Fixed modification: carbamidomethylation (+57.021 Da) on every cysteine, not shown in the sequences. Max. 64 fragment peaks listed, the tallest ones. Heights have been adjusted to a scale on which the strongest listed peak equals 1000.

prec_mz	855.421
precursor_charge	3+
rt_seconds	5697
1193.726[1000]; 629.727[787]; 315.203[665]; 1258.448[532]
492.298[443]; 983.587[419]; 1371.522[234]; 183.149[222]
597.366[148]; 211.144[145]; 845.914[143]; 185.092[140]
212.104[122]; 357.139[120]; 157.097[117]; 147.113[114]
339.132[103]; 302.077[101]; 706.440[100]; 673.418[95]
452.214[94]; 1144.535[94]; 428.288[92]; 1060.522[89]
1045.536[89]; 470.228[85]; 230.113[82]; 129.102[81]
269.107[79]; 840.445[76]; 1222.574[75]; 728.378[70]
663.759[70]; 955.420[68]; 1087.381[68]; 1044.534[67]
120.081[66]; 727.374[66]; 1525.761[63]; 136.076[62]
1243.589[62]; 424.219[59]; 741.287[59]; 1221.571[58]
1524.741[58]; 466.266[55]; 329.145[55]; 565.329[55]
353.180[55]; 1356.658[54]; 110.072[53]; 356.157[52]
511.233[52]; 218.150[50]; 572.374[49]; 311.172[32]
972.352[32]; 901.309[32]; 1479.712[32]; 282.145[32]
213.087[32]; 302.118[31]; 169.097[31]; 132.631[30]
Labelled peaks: y1+ +K 147.113, y2+ +A 218.150, y6+ 572.374, y7+ +T 673.418, y10+ +PNV 983.587, y10++ 492.298, y12+ +PL 1193.726, y12++ 597.366, b2+ +HM 269.107, b4+ +IE 511.233, b6+ +DD 741.287, b7+ +C 901.309, b8+ +A 972.352, b9+ +D 1087.381, b11+ +NG 1258.448, b11++ 629.727, b12+ +I 1371.522, y1-H2O+ 129.102, internal IP-CO 183.149, internal IP 211.144, internal PN 212.104, internal TGA 230.113, internal PNV 311.172, immonium H 110.072
Peptide: HMIEDDCADNGIPLPNVTGAILAK, 99%
PTMs: only the fixed ones
Formula: C109H178N30O37S2
Measured neutral mass: 2563.241 Da
Further peaks fit a co-eluting peptide: SPPALVYDFSQLDEK, charge 2, m/z 854.92; its peaks: b2+ 185.092, b3+ 282.145, b4+ 353.180, b5+ 466.266, y10+ 1243.589

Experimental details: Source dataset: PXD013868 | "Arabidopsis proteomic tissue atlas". Source organism: Arabidopsis thaliana. Recorded for this sample: strain: Columbia-0; genotype: wild type. Proteins were subjected to digestion with trypsin. MS/MS on Q Exactive HF, fragmentation by HCD.